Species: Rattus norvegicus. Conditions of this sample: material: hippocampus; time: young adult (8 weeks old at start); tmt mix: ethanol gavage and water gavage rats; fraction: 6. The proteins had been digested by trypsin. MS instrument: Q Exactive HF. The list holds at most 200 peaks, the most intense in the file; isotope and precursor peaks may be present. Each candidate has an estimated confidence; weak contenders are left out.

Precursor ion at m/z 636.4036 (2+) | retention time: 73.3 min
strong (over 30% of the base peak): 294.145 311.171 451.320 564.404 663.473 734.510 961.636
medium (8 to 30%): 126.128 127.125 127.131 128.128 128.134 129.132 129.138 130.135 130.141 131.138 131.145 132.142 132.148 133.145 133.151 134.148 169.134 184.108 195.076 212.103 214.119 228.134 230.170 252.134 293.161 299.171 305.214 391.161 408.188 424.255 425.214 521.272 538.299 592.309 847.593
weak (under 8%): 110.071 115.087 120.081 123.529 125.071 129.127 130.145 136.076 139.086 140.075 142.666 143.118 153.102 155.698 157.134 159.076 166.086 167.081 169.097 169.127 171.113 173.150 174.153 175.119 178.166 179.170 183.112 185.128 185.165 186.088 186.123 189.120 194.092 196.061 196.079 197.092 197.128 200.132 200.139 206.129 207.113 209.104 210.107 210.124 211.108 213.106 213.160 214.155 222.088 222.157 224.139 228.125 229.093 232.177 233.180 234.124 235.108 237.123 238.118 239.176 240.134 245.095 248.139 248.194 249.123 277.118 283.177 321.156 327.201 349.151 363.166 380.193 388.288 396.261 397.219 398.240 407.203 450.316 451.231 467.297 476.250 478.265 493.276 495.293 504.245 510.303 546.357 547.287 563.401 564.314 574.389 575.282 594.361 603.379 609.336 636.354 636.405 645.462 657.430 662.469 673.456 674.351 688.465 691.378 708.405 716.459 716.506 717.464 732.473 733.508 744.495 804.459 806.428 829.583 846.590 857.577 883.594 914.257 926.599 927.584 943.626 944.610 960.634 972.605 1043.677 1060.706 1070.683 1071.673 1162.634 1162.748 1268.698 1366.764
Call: NPVNLAVLK[TMTpro]
Estimated confidence: high, 99%
Modified residues: a TMTpro tag on K9
Elemental formula: C52[13C]7H103N13[15N]2O15
Calculated monoisotopic mass: 1270.7934 Da
Precursor error: -0.6 ppm
Explained intensity: 84%
Cleavages seen: 7 of 8
Order not shown by the fragments: N1-P2
Annotated peaks:
y2	564.404
y4	734.510
y1	451.320
y3	663.473
b3	311.171
b3-NH3	294.145
y6	961.636
reporter	128.134
reporter	127.131
reporter	131.138
reporter	130.135
reporter	126.128
reporter	131.145
b4	425.214
b2	212.103
b4-NH3	408.188
y5	847.593
reporter	130.141
reporter	129.132
reporter	132.148
reporter	129.138
b3-H2O	293.161
reporter	127.125
reporter	132.142
reporter	134.148
reporter	128.128
b5-NH3	521.272
b2-NH3	195.076
a2	184.108
b5	538.299
reporter	133.145
reporter	133.151
int. NL	228.134
int. PV-CO	169.134
int. NLA	299.171
int. PVNL	424.255
b6-NH3	592.309
int. VN	214.119
cleaved tag	305.214
b6	609.336
int. PV	197.128
int. PVNLA	495.293
int. VNLA	398.240
int. NL-CO	200.139
y7	1060.706
int. VNL	327.201
p^2	636.405
a5	510.303
b4-H2O	407.203
y6-NH3	944.610
a3	283.177
a4	397.219
int. PVNLAV	594.361
b7-NH3	691.378
b7	708.405
int. LA	185.128
int. AV-CO	143.118
y3-H2O	645.462
int. AV	171.113
int. VN-CO	186.123
y7-NH3	1043.677
int. VL-CO	185.165
reporter	130.145
reporter	129.127
b2 13C	213.106
int. LA-CO	157.134
b8-NH3	804.459
int. VL	213.160
b2-H2O	194.092
b2-NH3 13C	196.079